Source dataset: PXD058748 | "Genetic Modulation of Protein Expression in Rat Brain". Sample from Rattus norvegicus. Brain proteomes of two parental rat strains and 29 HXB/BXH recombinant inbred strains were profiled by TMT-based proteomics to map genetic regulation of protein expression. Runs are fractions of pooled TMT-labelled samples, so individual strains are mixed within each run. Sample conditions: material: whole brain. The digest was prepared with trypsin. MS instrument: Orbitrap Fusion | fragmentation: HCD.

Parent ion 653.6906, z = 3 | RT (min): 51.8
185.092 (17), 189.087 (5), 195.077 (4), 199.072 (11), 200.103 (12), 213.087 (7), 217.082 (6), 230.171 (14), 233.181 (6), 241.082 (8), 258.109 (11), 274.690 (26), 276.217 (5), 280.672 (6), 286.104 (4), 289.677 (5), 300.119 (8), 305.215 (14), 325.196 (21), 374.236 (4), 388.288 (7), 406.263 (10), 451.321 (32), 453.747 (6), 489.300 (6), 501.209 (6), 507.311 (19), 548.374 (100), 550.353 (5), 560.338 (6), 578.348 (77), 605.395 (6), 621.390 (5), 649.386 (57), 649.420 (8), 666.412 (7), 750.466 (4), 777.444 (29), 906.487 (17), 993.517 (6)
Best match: [TMTpro]-TTAAQESSETTPK[TMTpro] (99%)
PTMs: a TMTpro tag on the N-terminus and a TMTpro tag on K13; Monoisotopic mass: 1958.0453 Da; Intensity explained: 77%; Bond coverage: 11 of 12; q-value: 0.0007; Source protein: Gamma-aminobutyric acid receptor subunit alpha-4 (Gabra4, P28471); Taxon: Rattus norvegicus
Labelled peaks:
189.09	ES-CO internal
199.07	ES-H2O internal
200.10	AQ internal
217.08	ES internal
258.11	QE internal
274.69	y2++
305.22	cleaved tag
406.26	b1
451.32	y1
489.30	b2-H2O
507.31	b2
548.37	y2
550.35	a3
560.34	b3-H2O
578.35	b3
621.39	a4
649.39	b4
649.42	y3
750.47	y4
777.44	b5
906.49	b6
993.52	b7